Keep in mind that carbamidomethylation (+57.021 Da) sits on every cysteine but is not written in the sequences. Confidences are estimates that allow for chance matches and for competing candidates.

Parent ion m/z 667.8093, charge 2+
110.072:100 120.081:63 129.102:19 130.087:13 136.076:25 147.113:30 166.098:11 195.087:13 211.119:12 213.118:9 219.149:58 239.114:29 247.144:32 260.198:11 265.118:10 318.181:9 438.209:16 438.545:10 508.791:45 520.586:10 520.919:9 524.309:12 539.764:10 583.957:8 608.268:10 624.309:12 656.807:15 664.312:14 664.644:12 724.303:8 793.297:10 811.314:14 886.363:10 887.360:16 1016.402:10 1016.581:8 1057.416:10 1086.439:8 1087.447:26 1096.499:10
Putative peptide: HTYMYDYTIK, probable, 90%
Modifications: none
Molecular formula: C62H87N13O18S
Calculated monoisotopic mass: 1333.6013 Da
Precursor error: +2.1 ppm
Explained intensity: 39%
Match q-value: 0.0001
Source protein: Vitellogenin domain-containing protein (DPMN_192633, A0A9D4BFA6)
Species: Dreissena polymorpha
Neutral mass: 1333.604 Da
Residues whose order the peaks leave open: H1-T2, Y3-D6, Y7-T8
Fragment assignments: 110.072: Imm-H, 129.102: y1-H2O, 130.087: y1-NH3, 136.076: Imm-Y, 147.113: y1, 211.119: a2, 239.114: b2, 260.198: y2, 524.309: y4, 793.297: b6-H2O, 811.314: b6, 1057.416: b8-H2O, 1096.499: y8
Probably mixed in: VFAEYDSDQMK (2+), giving 247.144: b2, 318.181: b3, 608.268: y5, 886.363: y7, 1086.439: y9

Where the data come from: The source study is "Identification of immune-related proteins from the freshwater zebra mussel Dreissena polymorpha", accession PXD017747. This sample is of Dreissena polymorpha origin. Proteins were cut into peptides with trypsin. Mass spectrometer: Q Exactive HF.